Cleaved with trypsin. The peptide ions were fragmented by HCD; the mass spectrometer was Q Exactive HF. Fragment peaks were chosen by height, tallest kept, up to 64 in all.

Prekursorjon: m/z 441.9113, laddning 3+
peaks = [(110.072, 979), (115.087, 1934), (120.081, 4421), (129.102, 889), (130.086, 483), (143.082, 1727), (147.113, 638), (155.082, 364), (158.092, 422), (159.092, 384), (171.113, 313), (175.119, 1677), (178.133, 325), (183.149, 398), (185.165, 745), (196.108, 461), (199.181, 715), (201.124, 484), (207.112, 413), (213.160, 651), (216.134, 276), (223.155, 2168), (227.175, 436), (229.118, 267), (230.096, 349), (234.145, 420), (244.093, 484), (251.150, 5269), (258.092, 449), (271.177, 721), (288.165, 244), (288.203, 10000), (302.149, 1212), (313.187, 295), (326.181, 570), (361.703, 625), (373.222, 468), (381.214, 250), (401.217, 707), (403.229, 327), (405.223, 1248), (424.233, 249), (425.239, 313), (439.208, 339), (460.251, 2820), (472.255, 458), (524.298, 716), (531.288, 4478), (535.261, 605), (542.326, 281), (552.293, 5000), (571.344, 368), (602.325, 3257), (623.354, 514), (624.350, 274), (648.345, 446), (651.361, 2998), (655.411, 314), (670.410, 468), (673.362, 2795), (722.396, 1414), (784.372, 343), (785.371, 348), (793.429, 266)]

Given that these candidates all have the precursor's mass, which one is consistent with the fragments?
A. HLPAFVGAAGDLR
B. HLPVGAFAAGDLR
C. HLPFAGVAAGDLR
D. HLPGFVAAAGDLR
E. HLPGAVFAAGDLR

Selected: D, HLPGFVAAAGDLR.

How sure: 99%
Assigned peaks:
y2	288.203
b2	251.150
b5	552.293
y5	531.288
immonium F	120.081
y6	602.325
b6	651.361
y4	460.251
y7	673.362
a2	223.155
internal AA-CO	115.087
internal AA	143.082
y1	175.119
b7	722.396
b4	405.223
internal PGF	302.149
immonium H	110.072
y2-NH3	271.177
a5	524.298
internal PGFV	401.217
b7²⁺	361.703
b6²⁺	326.181
internal DL-CO	201.124
internal AGD	244.093
internal PGFVA	472.255
y1-NH3	158.092
internal PG	155.082
y3	403.229
internal VA	171.113
internal VAAA	313.187
internal DL	229.118
b8	793.429